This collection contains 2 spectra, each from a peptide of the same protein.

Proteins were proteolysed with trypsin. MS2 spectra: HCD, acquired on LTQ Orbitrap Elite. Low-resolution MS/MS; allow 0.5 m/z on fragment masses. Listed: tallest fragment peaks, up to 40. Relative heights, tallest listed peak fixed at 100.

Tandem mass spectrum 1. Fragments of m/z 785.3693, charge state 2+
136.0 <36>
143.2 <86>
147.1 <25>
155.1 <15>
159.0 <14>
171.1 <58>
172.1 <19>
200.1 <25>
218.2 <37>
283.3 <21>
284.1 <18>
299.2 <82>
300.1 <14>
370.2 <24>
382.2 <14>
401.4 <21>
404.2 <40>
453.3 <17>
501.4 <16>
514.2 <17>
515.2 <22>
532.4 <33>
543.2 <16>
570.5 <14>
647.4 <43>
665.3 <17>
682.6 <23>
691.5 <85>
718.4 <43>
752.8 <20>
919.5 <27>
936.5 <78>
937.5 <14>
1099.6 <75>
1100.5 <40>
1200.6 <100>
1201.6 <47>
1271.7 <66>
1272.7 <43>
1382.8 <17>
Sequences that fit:
1. AVQATYW[Dioxidation]ADQWAK: very likely, 90%
Marked peaks: 136.0 (immonium Y); 143.2 (a2); 147.1 (y1); 159.0 (immonium W); 171.1 (b2); 200.1 (y2-H2O); 218.2 (y2); 299.2 (b3); 370.2 (b4); 404.2 (y3); 453.3 (b5-H2O); 514.2 (y4-H2O); 515.2 (y4-NH3); 532.4 (y4); 647.4 (y5); 718.4 (y6); 919.5 (y7-NH3); 936.5 (y7); 937.5 (y7 iso1); 1099.6 (y8); 1100.5 (y8 iso1); 1200.6 (y9); 1201.6 (y9 iso1); 1271.7 (y10); 1272.7 (y10 iso1)

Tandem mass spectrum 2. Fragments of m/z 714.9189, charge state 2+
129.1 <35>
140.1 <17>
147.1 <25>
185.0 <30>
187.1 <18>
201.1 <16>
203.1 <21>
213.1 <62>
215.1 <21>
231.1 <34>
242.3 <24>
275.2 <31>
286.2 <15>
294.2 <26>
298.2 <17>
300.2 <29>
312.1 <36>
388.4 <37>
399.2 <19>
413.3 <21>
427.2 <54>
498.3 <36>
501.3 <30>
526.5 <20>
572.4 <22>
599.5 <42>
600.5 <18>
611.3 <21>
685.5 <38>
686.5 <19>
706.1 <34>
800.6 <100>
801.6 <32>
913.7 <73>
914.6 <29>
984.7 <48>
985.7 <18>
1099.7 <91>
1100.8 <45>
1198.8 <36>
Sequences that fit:
1. ETVDAIDLAILKK: near certain, 99%
Marked peaks: 129.1 (y1-H2O); 147.1 (y1); 203.1 (a2); 213.1 (b2-H2O); 231.1 (b2); 275.2 (y2); 312.1 (b3-H2O); 388.4 (y3); 427.2 (b4-H2O); 498.3 (b5-H2O); 501.3 (y4); 572.4 (y5); 611.3 (b6-H2O); 685.5 (y6); 686.5 (y6 iso1); 706.1 (p-H2O++); 800.6 (y7); 801.6 (y7 iso1); 913.7 (y8); 914.6 (y8 iso1); 984.7 (y9); 985.7 (y9 iso1); 1099.7 (y10); 1100.8 (y10 iso1); 1198.8 (y11)

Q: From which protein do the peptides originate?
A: Endoglucanase F (celCCF, P37698, Ruminiclostridium cellulolyticum).

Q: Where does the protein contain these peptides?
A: AVQATYWADQWAK (264-276), ETVDAIDLAILKK (672-684).

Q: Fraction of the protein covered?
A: covered=26; length=722 residues; coverage=4%